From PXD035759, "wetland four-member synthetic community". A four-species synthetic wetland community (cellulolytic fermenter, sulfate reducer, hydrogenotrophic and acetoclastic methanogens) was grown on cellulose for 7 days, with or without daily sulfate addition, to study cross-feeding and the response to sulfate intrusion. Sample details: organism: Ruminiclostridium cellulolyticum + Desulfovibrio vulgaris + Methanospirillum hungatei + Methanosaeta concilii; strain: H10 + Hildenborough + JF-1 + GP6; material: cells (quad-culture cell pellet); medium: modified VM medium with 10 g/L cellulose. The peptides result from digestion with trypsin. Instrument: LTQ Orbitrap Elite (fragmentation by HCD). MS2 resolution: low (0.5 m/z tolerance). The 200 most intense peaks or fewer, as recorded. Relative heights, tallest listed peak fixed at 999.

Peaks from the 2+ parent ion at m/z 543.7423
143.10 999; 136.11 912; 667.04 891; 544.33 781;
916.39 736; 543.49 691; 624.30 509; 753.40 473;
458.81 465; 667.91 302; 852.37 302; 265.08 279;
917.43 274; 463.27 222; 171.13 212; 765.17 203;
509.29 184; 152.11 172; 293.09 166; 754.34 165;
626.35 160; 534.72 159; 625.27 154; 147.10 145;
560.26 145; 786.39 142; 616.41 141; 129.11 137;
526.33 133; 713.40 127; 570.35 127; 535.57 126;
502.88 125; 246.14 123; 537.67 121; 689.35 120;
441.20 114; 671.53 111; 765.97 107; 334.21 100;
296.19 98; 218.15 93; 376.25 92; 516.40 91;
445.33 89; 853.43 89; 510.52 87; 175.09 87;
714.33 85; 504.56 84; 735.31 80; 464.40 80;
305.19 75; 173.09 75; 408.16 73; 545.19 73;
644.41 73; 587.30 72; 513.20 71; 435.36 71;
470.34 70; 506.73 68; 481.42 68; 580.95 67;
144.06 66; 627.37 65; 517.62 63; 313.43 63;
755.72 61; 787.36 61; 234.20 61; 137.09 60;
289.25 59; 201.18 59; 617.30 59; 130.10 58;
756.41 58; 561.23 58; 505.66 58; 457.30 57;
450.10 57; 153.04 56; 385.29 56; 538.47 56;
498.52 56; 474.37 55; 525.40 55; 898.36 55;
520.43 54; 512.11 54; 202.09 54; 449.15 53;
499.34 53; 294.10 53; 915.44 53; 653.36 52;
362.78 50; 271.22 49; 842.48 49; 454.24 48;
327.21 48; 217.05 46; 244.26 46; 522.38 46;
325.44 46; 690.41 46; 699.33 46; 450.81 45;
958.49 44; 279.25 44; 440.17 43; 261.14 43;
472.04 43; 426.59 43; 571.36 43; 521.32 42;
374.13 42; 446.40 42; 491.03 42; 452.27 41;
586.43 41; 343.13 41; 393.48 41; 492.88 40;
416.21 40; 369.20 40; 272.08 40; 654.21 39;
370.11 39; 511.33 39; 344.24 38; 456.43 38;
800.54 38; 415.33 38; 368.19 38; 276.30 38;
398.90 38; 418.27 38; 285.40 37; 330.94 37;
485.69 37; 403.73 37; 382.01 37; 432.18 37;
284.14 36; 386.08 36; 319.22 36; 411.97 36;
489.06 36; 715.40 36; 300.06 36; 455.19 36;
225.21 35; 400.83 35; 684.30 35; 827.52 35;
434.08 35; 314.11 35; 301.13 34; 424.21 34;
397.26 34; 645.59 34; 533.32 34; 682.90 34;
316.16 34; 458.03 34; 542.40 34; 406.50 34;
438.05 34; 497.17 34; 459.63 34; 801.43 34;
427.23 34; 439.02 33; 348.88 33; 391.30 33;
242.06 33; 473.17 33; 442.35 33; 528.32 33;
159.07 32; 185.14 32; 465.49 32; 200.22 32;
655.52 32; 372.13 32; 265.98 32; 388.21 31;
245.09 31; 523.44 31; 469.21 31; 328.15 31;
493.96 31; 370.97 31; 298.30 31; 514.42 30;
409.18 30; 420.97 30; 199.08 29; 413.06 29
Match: GIYEDGM(+15.99)ASK (near certain, 99%)
Mods: oxidation on M7
Formula: C45H71N11O18S
Calculated monoisotopic mass: 1085.4699 Da
Stretches of unproven order: G1-I2
Peak identities: {"143.10": "a2+", "136.11": "Imm-Y", "916.39": "y8+", "624.30": "y6+", "753.40": "y7+", "458.81": "y8++", "917.43": "y8+ M+1", "463.27": "b4+", "171.13": "b2+", "509.29": "y5+", "754.34": "y7+ M+1", "534.72": "precursor-H2O++", "625.27": "y6+ M+1", "147.10": "y1+", "560.26": "b5-H2O+", "129.11": "y1-H2O+", "334.21": "b3+", "445.33": "b4-H2O+", "464.40": "b4+ M+1", "305.19": "y3+", "234.20": "y2+", "561.23": "b5-H2O+ M+1", "452.27": "y4+", "316.16": "b3-H2O+"}